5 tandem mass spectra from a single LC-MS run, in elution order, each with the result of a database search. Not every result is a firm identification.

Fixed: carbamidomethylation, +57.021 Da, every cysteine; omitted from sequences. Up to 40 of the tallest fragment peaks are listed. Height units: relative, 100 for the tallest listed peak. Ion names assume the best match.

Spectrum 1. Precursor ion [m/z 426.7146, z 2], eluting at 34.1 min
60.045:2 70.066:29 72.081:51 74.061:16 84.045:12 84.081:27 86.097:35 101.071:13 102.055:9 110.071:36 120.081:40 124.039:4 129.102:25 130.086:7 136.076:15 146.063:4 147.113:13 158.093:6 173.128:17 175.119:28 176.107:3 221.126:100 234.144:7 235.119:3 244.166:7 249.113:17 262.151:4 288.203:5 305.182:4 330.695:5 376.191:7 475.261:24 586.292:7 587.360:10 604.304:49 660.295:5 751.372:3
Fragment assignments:
| m/z | ion |
|---|---|
| 175.119 | y1 |
| 262.151 | y2 |
| 475.261 | y4 |
| 604.304 | y5 |
| 751.372 | y6 |
| 376.191 | y6²⁺ |
| 158.093 | y1-NH3 |
| 586.292 | y5-H2O |
| 660.295 | b6-H2O |
| 74.061 | a1 |
| 221.126 | a2 |
| 60.045 | S immonium |
| 72.081 | V immonium |
| 84.045 | E-H2O immonium |
| 102.055 | E immonium |
| 120.081 | F immonium |
Candidate: TFENVSR
Reliability: 99%
Mods: none
Theoretical neutral mass: 851.4137 Da
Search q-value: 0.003
Cleavage: one end was not made by the enzyme

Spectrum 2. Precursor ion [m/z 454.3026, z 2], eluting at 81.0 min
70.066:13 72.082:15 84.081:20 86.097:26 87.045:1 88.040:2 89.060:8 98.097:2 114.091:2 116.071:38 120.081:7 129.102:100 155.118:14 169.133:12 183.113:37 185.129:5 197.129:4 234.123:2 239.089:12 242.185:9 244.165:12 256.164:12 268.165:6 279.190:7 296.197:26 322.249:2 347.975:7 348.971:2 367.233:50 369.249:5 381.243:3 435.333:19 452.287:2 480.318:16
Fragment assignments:
| m/z | ion |
|---|---|
| 116.071 | y1 |
| 244.165 | y2 |
| 183.113 | b2 |
| 296.197 | b3 |
| 367.233 | b4 |
| 480.318 | b5 |
| 98.097 | a1 |
| 155.118 | a2 |
| 185.129 | LA internal |
| 242.185 | LK internal |
| 256.164 | ALA internal |
| 369.249 | LALA internal |
| 70.066 | P immonium |
| 72.082 | V immonium |
| 84.081 | K-NH3 immonium |
| 86.097 | L/I immonium |
Candidate: [Delta:H(2)C(2)]-VGLALALKP
Reliability: 90%
Mods: an acetaldehyde adduct on the N-terminus
Theoretical neutral mass: 906.5902 Da
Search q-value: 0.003

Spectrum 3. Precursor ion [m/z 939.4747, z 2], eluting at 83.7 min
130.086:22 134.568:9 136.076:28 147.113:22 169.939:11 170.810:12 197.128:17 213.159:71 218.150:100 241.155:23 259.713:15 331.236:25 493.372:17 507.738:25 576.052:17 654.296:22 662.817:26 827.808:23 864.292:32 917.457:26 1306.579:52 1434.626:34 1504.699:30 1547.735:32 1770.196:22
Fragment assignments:
| m/z | ion |
|---|---|
| 147.113 | y1 |
| 218.150 | y2 |
| 331.236 | y3 |
| 241.155 | b2 |
| 507.738 | b8²⁺ |
| 1306.579 | b10 |
| 1434.626 | b11 |
| 1547.735 | b12 |
| 130.086 | y1-NH3 |
| 213.159 | a2 |
| 136.076 | Y immonium |
Candidate: [Delta:H(2)C(2)]-TLNDMRQEYEQLIAK
Reliability: 80%

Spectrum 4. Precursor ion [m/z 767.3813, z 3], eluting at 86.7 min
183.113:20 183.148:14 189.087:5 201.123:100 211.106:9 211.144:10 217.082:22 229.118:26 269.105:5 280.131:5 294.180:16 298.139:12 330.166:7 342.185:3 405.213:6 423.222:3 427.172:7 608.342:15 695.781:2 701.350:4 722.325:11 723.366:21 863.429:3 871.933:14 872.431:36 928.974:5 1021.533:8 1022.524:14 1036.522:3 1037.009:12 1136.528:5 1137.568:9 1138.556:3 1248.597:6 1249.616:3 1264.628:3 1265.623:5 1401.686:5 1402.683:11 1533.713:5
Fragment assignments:
| m/z | ion |
|---|---|
| 294.180 | y2 |
| 423.222 | y3 |
| 608.342 | y5 |
| 1021.533 | y8 |
| 1264.628 | y10 |
| 1401.686 | y11 |
| 701.350 | y11²⁺ |
| 871.933 | y14²⁺ |
| 229.118 | b2 |
| 1036.522 | b9 |
| 405.213 | y3-H2O |
| 863.429 | y14-NH3²⁺ |
| 211.106 | b2-H2O |
| 298.139 | b3-H2O |
| 201.123 | a2 |
| 183.148 | LP-CO internal |
| 189.087 | SE-CO internal |
| 211.144 | LP internal |
| 217.082 | SE internal |
| 269.105 | MH internal |
| 330.166 | SEL internal |
| 342.185 | PIM internal |
| 722.325 | PIMHQD internal |
Candidate: [Acetyl]-SVSELPIMHQDWLNGKEFK
Reliability: 40%

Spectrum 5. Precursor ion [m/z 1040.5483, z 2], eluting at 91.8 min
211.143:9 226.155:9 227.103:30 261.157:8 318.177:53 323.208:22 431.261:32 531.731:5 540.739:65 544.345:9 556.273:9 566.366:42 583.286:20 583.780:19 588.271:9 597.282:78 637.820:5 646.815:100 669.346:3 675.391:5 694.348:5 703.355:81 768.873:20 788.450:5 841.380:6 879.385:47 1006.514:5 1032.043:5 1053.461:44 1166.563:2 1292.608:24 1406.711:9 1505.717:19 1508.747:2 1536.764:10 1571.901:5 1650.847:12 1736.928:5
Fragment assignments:
| m/z | ion |
|---|---|
| 261.157 | y2 |
| 318.177 | y3 |
| 431.261 | y4 |
| 544.345 | y5 |
| 675.391 | y6 |
| 556.273 | b4 |
| 879.385 | b7 |
| 540.739 | b9²⁺ |
| 597.282 | b10²⁺ |
| 1292.608 | b11 |
| 646.815 | b11²⁺ |
| 703.355 | b12²⁺ |
| 1536.764 | b13 |
| 768.873 | b13²⁺ |
| 531.731 | b9-H2O²⁺ |
| 588.271 | b10-H2O²⁺ |
| 637.820 | b11-H2O²⁺ |
| 694.348 | b12-H2O²⁺ |
| 1508.747 | a13 |
| 1032.043 | precursor-NH3²⁺ |
Candidate: [Acetyl]-ELRDHADSNIVIMLIGNK
Reliability: 35%

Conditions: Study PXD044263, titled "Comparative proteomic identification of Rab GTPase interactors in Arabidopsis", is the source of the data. Origin (species): Arabidopsis thaliana. Sample details: strain: Col-0; material: roots; treatment: naphthyl acetic acid; dose: 5 µM; time: 3 days after treatment (17 days growth); medium: 0.3x Murashige and Skoog, 1% sucrose, liquid; extract: anti-GFP co-immunoprecipitation of crosslinked microsomes. Peptides were produced with trypsin as the protease. What were the spectra measured on? Q Exactive.